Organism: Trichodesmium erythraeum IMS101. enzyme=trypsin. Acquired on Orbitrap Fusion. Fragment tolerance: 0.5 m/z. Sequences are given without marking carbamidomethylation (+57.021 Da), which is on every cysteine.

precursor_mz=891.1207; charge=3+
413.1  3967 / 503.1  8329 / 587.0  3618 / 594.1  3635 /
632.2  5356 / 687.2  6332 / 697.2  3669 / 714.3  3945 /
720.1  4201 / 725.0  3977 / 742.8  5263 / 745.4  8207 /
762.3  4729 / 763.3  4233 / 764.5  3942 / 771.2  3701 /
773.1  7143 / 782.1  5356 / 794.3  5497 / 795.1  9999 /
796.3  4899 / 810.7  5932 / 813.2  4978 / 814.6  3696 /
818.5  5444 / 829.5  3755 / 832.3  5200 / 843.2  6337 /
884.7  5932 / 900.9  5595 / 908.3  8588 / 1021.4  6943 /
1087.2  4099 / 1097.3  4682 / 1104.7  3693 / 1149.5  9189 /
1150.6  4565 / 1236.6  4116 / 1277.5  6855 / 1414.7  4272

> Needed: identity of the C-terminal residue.
Arginine (R)

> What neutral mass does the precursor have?
Result 2670.340 Da; calc: (m/z − 1.00728) × 3.

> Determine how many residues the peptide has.
Its length is 22 residues.

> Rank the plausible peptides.
#1 (-17.03)-QIFNEQQTITAHQQLYLESQLR: almost certain

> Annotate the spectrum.
1149.5 (y9), 908.3 (y7), 503.1 (y4), 745.4 (y6), 1021.4 (y8), 1277.5 (y10), 900.9 (y15^2+), 794.3 (y13^2+), 632.2 (y5), 762.3 (b13^2+), 1414.7 (y11)

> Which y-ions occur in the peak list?
y4, y5, y6, y7, y8, y9, y10, y11, y13 and y15.

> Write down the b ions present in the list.
b13.